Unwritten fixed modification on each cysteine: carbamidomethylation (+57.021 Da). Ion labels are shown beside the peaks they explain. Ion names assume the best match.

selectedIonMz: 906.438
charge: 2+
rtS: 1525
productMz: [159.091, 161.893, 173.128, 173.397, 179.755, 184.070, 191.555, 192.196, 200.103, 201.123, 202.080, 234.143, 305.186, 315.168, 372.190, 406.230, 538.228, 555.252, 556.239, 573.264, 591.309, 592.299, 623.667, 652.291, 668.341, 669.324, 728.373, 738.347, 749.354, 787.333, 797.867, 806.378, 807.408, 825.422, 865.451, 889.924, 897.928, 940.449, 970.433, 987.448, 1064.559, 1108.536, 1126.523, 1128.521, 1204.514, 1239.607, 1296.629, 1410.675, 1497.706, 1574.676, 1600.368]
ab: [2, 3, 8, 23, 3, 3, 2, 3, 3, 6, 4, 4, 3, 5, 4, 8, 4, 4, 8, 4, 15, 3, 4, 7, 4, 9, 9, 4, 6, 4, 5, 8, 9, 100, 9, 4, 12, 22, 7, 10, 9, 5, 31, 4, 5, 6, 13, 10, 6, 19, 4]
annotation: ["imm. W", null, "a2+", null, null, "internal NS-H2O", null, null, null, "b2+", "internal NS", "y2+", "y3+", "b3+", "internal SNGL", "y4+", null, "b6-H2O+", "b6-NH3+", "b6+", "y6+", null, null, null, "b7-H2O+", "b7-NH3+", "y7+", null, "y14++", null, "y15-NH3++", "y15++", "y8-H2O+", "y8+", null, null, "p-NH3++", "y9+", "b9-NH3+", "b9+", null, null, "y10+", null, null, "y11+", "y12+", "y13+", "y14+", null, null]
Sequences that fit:
* SLNSNGLWDPHGQTASK, probability 99%
Modifications: none | Chemical formula: C77H118N24O27 | Theoretical neutral mass: 1810.8598 Da | Intensity explained: 74% | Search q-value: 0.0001 | Organism: Ferrimicrobium acidiphilum | Order not shown by the fragments: S1-L2, G12-Q13, S16-K17

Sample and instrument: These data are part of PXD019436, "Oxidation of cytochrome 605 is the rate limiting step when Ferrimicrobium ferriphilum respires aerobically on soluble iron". The specimen is from Ferrimicrobium acidiphilum DSM 19497. The digestion used trypsin. Instrument and fragmentation method: Orbitrap Fusion, HCD.